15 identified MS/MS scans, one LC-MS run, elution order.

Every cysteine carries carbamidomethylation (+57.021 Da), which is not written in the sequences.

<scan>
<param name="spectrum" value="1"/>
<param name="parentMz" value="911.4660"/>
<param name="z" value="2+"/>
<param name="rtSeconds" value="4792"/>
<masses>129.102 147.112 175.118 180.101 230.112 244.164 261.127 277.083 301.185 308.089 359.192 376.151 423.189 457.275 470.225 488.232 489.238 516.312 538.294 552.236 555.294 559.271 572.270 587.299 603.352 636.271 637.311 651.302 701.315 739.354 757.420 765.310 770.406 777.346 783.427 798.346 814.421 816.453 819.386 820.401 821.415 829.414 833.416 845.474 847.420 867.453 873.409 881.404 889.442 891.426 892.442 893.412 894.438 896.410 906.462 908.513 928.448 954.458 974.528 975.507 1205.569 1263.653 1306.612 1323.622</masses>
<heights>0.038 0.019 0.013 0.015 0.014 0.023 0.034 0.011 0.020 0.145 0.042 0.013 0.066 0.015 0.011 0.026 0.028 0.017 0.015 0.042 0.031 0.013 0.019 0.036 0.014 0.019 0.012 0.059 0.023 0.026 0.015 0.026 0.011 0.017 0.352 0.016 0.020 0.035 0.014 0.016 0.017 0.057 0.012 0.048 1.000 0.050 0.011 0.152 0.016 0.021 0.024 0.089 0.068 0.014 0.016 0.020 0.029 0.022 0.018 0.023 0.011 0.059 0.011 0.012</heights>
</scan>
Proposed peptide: TKEEAPEEPAAEKPAPK, 0.90
Error: +1.0 ppm; Intensity explained: 8%; Measured neutral mass: 1820.917 Da; Order not shown by the fragments: T1-E3, P6-E8, P9-A15
Interpreted peaks:
147.112	y1
244.164	y2
908.513	y9
1263.653	y12
359.192	b3
488.232	b4
559.271	b5
129.102	y1-H2O
470.225	b4-H2O

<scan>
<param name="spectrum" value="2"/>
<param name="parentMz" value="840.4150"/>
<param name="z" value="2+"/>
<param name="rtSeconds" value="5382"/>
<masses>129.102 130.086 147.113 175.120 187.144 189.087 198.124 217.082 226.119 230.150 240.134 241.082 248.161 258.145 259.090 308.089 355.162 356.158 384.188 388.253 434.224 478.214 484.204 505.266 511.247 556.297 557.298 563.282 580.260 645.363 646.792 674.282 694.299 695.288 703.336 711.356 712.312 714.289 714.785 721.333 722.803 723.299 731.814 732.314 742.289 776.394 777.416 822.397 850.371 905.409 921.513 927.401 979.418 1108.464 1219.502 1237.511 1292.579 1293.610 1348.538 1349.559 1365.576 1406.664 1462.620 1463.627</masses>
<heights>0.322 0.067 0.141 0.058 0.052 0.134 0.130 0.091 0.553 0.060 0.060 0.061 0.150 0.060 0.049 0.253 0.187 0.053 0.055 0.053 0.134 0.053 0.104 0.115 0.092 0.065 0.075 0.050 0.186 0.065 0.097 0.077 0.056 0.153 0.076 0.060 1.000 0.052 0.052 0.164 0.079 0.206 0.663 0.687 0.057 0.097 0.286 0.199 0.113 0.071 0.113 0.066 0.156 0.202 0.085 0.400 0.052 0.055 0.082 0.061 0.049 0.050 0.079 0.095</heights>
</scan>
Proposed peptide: KEEEENPAHVEIQK, 0.90
Error: -0.5 ppm; Intensity explained: 13%; Measured neutral mass: 1678.815 Da; Order not shown by the fragments: K1-E2, E3-N6, P7-A8, H9-E11
Interpreted peaks:
147.113	y1
388.253	y3
921.513	y8
258.145	b2
927.401	b8
1292.579	b11
646.792	b11++
703.336	b12++
129.102	y1-H2O
130.086	y1-NH3
240.134	b2-H2O
742.289	b6-NH3
230.150	a2

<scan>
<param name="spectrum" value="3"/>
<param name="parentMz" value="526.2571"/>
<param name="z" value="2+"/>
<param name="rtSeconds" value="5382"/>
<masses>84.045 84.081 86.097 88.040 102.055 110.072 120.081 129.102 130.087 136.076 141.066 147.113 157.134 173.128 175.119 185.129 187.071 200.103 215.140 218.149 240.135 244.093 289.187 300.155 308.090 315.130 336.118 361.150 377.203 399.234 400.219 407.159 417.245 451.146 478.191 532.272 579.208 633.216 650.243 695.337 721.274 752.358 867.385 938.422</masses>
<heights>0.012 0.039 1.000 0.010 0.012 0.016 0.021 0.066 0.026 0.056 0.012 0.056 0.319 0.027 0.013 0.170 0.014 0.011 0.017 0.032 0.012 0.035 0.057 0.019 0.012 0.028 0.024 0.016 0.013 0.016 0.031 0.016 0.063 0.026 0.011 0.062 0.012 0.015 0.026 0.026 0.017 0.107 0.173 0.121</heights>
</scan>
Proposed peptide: IADGYDQAAK, 0.99
Error: +1.4 ppm; Intensity explained: 92%; Measured neutral mass: 1050.500 Da; Order not shown by the fragments: none
Interpreted peaks:
147.113	y1
218.149	y2
289.187	y3
417.245	y4
532.272	y5
695.337	y6
752.358	y7
867.385	y8
938.422	y9
185.129	b2
300.155	b3
129.102	y1-H2O
130.087	y1-NH3
399.234	y4-H2O
400.219	y4-NH3
157.134	a2
187.071	int AD
200.103	int QA
244.093	int DQ
315.130	int DQA
336.118	int DGY
407.159	int YDQ
451.146	int DGYD
478.191	int YDQA
84.045	imm Q-NH3
84.081	imm K-NH3
86.097	imm L/I
88.040	imm D
136.076	imm Y

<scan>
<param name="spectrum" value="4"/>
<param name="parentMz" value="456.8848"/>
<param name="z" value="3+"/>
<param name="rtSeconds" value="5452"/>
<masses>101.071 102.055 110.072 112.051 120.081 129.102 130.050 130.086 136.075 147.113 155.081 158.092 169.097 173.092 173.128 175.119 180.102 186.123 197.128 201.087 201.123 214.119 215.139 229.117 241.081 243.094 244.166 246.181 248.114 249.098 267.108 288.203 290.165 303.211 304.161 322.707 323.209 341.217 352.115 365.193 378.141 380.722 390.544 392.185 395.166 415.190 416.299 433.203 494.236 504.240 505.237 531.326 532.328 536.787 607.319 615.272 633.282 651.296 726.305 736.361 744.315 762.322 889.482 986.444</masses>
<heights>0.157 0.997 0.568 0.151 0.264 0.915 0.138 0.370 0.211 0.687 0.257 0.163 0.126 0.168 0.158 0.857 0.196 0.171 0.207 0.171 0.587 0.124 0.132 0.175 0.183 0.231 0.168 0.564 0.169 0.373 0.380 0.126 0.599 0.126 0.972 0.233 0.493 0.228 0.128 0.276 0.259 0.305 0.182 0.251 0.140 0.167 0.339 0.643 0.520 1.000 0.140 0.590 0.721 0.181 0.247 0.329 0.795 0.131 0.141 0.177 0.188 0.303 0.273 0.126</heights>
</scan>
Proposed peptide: VQHELEEAEER, 0.99
Error: +0.6 ppm; Intensity explained: 40%; Measured neutral mass: 1367.633 Da; Order not shown by the fragments: V1-H3
Interpreted peaks:
175.119	y1
304.161	y2
433.203	y3
504.240	y4
633.282	y5
762.322	y6
365.193	b3
494.236	b4
607.319	b5
736.361	b6
158.092	y1-NH3
415.190	y3-H2O
615.272	y5-H2O
744.315	y6-H2O
986.444	y8-H2O
395.166	int QHE
101.071	imm Q
102.055	imm E
110.072	imm H

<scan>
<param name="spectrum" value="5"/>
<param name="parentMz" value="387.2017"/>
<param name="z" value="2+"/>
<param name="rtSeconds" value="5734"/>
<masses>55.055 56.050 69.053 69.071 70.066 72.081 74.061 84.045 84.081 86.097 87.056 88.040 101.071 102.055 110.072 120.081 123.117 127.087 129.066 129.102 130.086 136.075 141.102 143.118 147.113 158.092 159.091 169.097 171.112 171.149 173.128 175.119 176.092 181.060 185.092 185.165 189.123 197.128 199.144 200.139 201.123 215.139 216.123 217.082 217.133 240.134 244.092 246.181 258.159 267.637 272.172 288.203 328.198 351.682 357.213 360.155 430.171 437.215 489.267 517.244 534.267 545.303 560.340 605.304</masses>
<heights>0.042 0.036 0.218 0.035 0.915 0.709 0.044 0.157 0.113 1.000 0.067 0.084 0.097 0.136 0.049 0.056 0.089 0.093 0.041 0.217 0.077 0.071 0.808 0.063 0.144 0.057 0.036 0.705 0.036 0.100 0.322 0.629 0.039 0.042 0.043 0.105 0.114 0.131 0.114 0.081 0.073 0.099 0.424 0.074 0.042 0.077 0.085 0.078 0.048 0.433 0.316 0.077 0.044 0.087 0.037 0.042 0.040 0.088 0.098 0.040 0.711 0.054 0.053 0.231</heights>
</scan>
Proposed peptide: APAPFDR, 0.99
Error: +2.7 ppm; Intensity explained: 44%; Measured neutral mass: 772.389 Da; Order not shown by the fragments: F5-D6
Interpreted peaks:
175.119	y1
437.215	y3
534.267	y4
267.637	y4++
605.304	y5
351.682	y6++
169.097	b2
240.134	b3
158.092	y1-NH3
517.244	y4-NH3
141.102	a2
360.155	int PFD
70.066	imm P
88.040	imm D
120.081	imm F

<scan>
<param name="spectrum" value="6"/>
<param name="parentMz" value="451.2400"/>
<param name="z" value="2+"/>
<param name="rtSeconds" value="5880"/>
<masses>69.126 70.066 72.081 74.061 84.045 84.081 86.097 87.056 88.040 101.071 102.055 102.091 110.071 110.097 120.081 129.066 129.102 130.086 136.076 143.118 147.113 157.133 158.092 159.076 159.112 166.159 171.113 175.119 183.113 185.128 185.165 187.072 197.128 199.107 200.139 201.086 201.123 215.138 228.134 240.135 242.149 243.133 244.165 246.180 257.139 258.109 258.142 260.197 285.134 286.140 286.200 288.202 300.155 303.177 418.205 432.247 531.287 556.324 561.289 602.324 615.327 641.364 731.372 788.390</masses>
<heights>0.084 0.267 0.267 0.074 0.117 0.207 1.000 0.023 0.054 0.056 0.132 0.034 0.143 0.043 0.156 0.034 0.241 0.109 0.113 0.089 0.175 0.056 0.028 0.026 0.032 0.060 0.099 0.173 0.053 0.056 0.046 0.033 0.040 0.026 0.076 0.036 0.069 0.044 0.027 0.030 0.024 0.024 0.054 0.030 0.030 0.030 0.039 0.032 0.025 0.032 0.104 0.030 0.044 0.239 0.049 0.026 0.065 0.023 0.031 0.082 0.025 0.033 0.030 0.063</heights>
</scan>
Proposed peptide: LGEALDQR, 0.99
Error: -1.2 ppm; Intensity explained: 43%; Measured neutral mass: 900.465 Da; Order not shown by the fragments: none
Interpreted peaks:
175.119	y1
303.177	y2
418.205	y3
531.287	y4
602.324	y5
731.372	y6
788.390	y7
171.113	b2
300.155	b3
158.092	y1-NH3
257.139	y4-H2O++
143.118	a2
258.109	int GEA
84.045	imm E-H2O
86.097	imm L/I
88.040	imm D
101.071	imm Q
102.055	imm E

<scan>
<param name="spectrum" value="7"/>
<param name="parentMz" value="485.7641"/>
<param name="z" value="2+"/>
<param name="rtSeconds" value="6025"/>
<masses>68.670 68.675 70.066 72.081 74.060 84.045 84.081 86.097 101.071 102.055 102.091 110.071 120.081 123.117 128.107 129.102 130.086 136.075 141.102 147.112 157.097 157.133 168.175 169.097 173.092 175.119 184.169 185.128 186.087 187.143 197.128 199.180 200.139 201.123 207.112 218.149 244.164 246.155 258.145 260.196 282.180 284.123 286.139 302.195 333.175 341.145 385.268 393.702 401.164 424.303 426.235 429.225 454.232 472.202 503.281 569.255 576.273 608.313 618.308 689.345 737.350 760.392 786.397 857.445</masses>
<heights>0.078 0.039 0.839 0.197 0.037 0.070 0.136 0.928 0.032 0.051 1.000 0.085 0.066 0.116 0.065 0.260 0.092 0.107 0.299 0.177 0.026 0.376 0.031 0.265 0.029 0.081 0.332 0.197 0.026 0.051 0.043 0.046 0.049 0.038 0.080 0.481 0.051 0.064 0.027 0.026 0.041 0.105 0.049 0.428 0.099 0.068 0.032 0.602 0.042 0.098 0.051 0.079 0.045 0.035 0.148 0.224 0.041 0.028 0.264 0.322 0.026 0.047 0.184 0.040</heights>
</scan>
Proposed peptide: IAPADGIDAK, 0.99
Error: +0.6 ppm; Intensity explained: 64%; Measured neutral mass: 969.514 Da; Order not shown by the fragments: G6-I7
Interpreted peaks:
147.112	y1
218.149	y2
333.175	y3
503.281	y5
618.308	y6
689.345	y7
786.397	y8
393.702	y8++
429.225	y9++
185.128	b2
282.180	b3
129.102	y1-H2O
130.086	y1-NH3
200.139	y2-H2O
201.123	y2-NH3
157.133	a2
141.102	int AP-CO
169.097	int AP
284.123	int PAD
286.139	int DGI
341.145	int PADG
401.164	int DGID
454.232	int PADGI
569.255	int PADGID
70.066	imm P
84.081	imm K-NH3
86.097	imm L/I

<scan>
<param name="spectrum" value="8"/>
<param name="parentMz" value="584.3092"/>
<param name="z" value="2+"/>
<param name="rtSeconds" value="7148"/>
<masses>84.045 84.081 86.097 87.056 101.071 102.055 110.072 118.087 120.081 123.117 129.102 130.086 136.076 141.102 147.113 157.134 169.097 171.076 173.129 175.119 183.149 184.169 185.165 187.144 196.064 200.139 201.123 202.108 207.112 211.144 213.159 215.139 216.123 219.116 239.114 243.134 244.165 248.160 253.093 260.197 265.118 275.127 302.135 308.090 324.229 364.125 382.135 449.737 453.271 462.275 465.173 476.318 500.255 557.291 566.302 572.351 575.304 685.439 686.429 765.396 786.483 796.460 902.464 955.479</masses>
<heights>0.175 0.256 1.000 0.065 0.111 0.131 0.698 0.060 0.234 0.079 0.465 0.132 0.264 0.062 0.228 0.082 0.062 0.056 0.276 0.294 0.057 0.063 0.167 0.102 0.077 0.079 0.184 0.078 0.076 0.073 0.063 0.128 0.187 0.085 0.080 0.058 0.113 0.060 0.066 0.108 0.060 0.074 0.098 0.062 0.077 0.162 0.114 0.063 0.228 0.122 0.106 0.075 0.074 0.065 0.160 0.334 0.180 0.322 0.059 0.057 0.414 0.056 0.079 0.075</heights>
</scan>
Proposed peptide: EDHTLGNIIR, 0.99
Error: -0.5 ppm; Intensity explained: 48%; Measured neutral mass: 1166.604 Da; Order not shown by the fragments: E1-D2, G6-I9
Interpreted peaks:
175.119	y1
572.351	y5
685.439	y6
786.483	y7
462.275	y8++
382.135	b3
453.271	y8-H2O++
364.125	b3-H2O
465.173	b4-H2O
102.055	a1
575.304	precursor-H2O++
187.144	int TL-CO
215.139	int TL
239.114	int HT
253.093	int DH
84.045	imm E-H2O
86.097	imm L/I
87.056	imm N
110.072	imm H

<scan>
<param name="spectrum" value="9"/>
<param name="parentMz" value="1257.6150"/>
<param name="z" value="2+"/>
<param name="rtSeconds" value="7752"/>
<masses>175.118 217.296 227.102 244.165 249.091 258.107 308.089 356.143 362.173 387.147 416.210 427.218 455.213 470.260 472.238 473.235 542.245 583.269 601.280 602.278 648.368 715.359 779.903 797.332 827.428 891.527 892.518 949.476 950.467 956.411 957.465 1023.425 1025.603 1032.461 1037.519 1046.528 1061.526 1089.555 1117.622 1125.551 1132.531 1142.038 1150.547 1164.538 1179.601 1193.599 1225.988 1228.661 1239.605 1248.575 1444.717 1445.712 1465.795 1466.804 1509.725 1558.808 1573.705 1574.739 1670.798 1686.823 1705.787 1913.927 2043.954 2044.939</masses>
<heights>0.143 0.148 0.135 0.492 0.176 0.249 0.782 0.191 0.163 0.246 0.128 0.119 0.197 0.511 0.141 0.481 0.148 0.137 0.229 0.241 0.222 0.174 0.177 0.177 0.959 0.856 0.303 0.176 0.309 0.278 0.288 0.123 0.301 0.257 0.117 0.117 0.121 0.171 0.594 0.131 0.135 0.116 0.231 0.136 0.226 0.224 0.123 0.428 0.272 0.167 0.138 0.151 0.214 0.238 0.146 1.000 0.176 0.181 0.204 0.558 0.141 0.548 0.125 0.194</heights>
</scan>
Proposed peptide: TLQEEPEEPQSEPEPPKVPEPK, 0.90
Error: -0.7 ppm; Intensity explained: 43%; Measured neutral mass: 2513.215 Da; Order not shown by the fragments: T1-L2, Q3-E4, P6-E8, P9-E12, P13-E14, P15-V18, P19-E20, P21-K22
Interpreted peaks:
244.165	y2
470.260	y4
891.527	y8
1117.622	y10
1558.808	y14
779.903	y14++
1913.927	y17
957.465	y17++
1150.547	y20++
472.238	b4
601.280	b5
956.411	b8
2044.939	b18
1228.661	y11-H2O
1444.717	y13-NH3
1142.038	y20-NH3++
455.213	b4-NH3
583.269	b5-H2O
356.143	int EEP
387.147	int QEE
648.368	int PEPPKV
1445.712	y13-NH3 isotope

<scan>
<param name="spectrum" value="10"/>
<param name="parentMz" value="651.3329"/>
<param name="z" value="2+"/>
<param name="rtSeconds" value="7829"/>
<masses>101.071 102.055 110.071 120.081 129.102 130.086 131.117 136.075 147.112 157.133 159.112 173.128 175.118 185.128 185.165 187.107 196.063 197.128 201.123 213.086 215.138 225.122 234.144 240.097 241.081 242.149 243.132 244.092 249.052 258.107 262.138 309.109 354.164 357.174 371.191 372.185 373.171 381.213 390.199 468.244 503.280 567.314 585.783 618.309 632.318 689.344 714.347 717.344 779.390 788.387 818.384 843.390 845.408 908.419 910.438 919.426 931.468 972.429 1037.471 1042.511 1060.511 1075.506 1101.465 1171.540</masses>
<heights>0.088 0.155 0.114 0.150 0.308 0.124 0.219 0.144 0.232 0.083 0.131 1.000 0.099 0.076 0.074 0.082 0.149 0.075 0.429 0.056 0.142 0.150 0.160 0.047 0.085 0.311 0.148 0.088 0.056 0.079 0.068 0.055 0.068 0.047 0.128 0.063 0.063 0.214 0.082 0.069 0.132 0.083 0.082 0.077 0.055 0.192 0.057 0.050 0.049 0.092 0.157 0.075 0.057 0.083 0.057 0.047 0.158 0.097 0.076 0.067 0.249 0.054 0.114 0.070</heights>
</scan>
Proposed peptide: IQELEADLQDK, 0.99
Error: +0.1 ppm; Intensity explained: 37%; Measured neutral mass: 1300.651 Da; Order not shown by the fragments: I1-Q2
Interpreted peaks:
147.112	y1
262.138	y2
390.199	y3
503.280	y4
618.309	y5
689.344	y6
818.384	y7
931.468	y8
1060.511	y9
242.149	b2
371.191	b3
129.102	y1-H2O
130.086	y1-NH3
372.185	y3-H2O
373.171	y3-NH3
1171.540	y10-NH3
585.783	y10-H2O++
225.122	b2-NH3
354.164	b3-NH3
357.174	int DLQ
101.071	imm Q
102.055	imm E
Likely also present: SLEEEM(ox)SVFSK (2+, m/z 651.30): b2 201.123, y2 234.144, y3 381.213, y5 567.314, y6 714.347, y7 843.390, y8 972.429, y9 1101.465

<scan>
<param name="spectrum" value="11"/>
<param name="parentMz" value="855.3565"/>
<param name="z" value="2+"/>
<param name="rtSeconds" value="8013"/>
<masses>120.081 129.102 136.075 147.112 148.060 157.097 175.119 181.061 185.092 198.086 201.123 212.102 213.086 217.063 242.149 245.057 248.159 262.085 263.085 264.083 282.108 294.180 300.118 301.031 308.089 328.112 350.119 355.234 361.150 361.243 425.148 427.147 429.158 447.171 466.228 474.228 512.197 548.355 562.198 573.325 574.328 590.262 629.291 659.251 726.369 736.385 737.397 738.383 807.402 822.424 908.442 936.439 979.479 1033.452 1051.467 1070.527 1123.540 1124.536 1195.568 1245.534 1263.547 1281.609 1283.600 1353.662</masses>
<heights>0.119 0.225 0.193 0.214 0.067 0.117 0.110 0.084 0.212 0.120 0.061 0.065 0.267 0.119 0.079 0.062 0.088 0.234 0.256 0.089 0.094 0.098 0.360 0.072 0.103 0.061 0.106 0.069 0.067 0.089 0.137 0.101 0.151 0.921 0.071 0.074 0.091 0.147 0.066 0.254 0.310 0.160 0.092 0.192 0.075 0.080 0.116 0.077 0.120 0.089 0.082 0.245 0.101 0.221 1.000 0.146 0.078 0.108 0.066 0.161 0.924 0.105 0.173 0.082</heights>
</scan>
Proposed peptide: ESTRVSFEDPDPSDE, 0.90
Error: -4.7 ppm; Intensity explained: 54%; Measured neutral mass: 1708.698 Da; Order not shown by the fragments: E1-R4, V5-F7
Interpreted peaks:
148.060	y1
263.085	y2
350.119	y3
447.171	y4
562.198	y5
659.251	y6
474.228	b4
807.402	b7
936.439	b8
1051.467	b9
1263.547	b11
429.158	y4-H2O
300.118	b3-H2O
1033.452	b9-H2O
1245.534	b11-H2O
908.442	a8
157.097	int PS-CO
185.092	int PS
213.086	int DP
328.112	int DPD
512.197	int PDPSD
120.081	imm F

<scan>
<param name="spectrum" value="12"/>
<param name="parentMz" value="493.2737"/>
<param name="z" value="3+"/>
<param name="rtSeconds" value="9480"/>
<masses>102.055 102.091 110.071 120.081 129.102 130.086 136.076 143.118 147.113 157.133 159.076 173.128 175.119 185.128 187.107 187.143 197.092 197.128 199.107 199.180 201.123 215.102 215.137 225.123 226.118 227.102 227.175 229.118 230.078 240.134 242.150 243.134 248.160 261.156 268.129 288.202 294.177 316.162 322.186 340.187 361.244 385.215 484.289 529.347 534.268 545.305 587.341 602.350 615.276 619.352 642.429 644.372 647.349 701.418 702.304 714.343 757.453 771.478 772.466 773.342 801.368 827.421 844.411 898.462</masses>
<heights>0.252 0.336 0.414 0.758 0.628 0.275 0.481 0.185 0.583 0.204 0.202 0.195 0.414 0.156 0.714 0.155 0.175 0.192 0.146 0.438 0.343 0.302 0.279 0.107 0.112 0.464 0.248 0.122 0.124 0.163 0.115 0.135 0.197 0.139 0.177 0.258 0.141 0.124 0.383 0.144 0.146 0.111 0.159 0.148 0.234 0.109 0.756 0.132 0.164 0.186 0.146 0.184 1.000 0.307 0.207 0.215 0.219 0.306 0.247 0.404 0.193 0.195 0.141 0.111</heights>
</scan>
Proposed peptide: ALHPDLPFPEITK, 0.99
Error: +1.1 ppm; Intensity explained: 38%; Measured neutral mass: 1476.799 Da; Order not shown by the fragments: A1-L2, P4-D5, P7-F8, P9-E10
Interpreted peaks:
147.113	y1
248.160	y2
361.244	y3
587.341	y5
294.177	y5++
185.128	b2
322.186	b3
534.268	b5
647.349	b6
129.102	y1-H2O
130.086	y1-NH3
157.133	a2
619.352	a6
340.187	int PEI
102.055	imm E
110.071	imm H
120.081	imm F

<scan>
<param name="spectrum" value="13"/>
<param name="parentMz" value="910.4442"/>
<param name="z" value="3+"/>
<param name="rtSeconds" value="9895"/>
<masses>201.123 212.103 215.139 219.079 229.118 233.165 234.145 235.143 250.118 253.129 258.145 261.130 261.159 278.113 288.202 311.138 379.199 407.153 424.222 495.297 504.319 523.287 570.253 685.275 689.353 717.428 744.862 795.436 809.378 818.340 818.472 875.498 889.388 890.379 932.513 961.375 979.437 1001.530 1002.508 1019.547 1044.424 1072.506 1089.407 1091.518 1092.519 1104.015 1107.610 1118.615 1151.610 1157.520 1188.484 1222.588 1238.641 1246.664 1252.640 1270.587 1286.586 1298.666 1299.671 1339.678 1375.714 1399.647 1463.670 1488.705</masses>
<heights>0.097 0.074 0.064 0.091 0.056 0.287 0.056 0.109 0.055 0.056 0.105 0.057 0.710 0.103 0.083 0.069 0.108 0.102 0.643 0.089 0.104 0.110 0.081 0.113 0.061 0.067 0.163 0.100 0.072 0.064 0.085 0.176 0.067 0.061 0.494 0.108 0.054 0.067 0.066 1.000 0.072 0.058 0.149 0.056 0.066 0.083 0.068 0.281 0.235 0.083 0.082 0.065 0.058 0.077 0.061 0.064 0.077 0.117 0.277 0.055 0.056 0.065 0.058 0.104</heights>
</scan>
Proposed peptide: IFYVPASGGAEDM(ox)EQVSGGTTNTILR, 0.99
Error: +3.4 ppm; Intensity explained: 52%; Measured neutral mass: 2728.311 Da; Order not shown by the fragments: I1-F2, P5-M13, T21-I24, L25-R26
Interpreted peaks:
288.202	y2
717.428	y6
818.472	y7
875.498	y8
932.513	y9
1019.547	y10
1118.615	y11
1246.664	y12
1375.714	y13
1104.015	y22++
261.159	b2
424.222	b3
523.287	b4
1001.530	y10-H2O
233.165	a2
495.297	a4
215.139	int TI
311.138	int FY

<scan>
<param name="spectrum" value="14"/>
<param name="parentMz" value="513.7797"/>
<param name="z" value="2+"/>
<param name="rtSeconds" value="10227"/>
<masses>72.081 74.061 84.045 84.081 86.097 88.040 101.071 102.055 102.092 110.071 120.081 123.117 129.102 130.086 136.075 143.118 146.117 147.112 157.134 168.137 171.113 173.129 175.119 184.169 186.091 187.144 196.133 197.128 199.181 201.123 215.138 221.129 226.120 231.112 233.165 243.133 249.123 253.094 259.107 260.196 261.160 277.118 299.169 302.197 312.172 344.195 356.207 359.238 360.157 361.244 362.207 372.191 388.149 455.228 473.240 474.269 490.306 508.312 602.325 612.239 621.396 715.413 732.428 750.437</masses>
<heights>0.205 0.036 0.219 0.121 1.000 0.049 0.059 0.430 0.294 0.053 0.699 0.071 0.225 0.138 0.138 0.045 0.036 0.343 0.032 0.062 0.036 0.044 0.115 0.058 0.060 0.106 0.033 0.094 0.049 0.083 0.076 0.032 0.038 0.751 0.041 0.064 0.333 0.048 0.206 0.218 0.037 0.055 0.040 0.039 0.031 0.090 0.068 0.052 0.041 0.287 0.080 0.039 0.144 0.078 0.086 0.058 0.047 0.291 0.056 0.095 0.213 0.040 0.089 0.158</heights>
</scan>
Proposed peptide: EFELFTLK, 0.99
Error: +1.5 ppm; Intensity explained: 66%; Measured neutral mass: 1025.545 Da; Order not shown by the fragments: E1-F2
Interpreted peaks:
147.112	y1
260.196	y2
361.244	y3
508.312	y4
621.396	y5
750.437	y6
277.118	b2
129.102	y1-H2O
130.086	y1-NH3
490.306	y4-H2O
302.197	y5-H2O++
732.428	y6-H2O
259.107	b2-H2O
388.149	b3-H2O
102.055	a1
249.123	a2
187.144	int TL-CO
197.128	int TL-H2O
215.138	int TL
233.165	int LF-CO
243.133	int EL
261.160	int LF
344.195	int LFT-H2O
362.207	int LFT
74.061	imm T
84.045	imm E-H2O
84.081	imm K-NH3
86.097	imm L/I
120.081	imm F

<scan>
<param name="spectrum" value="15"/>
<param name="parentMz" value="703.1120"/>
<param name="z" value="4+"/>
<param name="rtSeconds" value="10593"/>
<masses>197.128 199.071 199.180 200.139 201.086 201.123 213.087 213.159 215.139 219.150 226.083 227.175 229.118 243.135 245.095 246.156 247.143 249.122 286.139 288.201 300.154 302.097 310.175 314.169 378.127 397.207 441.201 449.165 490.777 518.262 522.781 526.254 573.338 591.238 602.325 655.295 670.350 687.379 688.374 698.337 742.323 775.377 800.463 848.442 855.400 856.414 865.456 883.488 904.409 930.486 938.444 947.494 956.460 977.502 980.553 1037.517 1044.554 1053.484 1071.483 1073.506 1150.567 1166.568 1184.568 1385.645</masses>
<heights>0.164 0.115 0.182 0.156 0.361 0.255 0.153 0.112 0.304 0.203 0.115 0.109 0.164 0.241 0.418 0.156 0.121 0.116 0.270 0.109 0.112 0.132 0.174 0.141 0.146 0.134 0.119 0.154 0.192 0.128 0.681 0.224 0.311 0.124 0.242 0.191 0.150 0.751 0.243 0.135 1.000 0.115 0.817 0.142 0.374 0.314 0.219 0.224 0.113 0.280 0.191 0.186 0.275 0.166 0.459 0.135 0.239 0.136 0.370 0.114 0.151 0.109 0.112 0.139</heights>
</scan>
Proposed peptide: LGDPAEFAHLVTSIAENPM(ox)INGEVIR, 0.90
Error: +2.6 ppm; Intensity explained: 35%; Measured neutral mass: 2808.419 Da; Order not shown by the fragments: L1-D3, P4-A8, T12-N17, G22-V24, I25-R26
Interpreted peaks:
288.201	y2
573.338	y5
687.379	y6
800.463	y7
947.494	y8
1044.554	y9
522.781	y9++
670.350	y18+++
286.139	b3
938.444	b9
526.254	b10++
1150.567	b11
930.486	y8-NH3
980.553	y9-CH4SO
490.777	y9-CH4SO++
314.169	int IAE

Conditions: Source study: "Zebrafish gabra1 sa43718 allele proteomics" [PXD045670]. Sample: Danio rerio. Experimental condition: material: whole brain homogenate. Proteins were proteolysed with trypsin. The mass spectrometer was Q Exactive.